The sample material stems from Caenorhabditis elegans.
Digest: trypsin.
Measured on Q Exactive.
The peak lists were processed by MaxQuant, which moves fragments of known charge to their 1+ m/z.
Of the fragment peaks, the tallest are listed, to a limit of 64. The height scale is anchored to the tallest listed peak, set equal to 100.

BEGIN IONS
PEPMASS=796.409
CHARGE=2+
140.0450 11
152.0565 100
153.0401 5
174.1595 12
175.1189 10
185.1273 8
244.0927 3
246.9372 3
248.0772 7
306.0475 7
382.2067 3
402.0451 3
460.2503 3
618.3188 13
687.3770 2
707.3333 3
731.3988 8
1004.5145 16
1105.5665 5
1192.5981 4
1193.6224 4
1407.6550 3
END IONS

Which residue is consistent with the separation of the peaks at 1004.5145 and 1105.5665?
Delta = 101.0520; match: threonine (T) (residue mass 101.0477).

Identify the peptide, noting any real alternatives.
LATNSTC(+57.02)LLSAGIDR
Probability: 99%

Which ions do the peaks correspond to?
175.1189  y1
185.1273  b2
382.2067  b4-H2O
460.2503  y4
618.3188  y6
731.3988  y7
1004.5145  y9
1105.5665  y10
1192.5981  y11

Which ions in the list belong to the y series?
y1, y4, y6, y7, y9, y10 and y11.

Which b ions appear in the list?
b2.

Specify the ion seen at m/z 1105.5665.
The ion observed at m/z 1105.5665 is y10. It represents the last 10 residues (TCLLSAGIDR), charge 1+.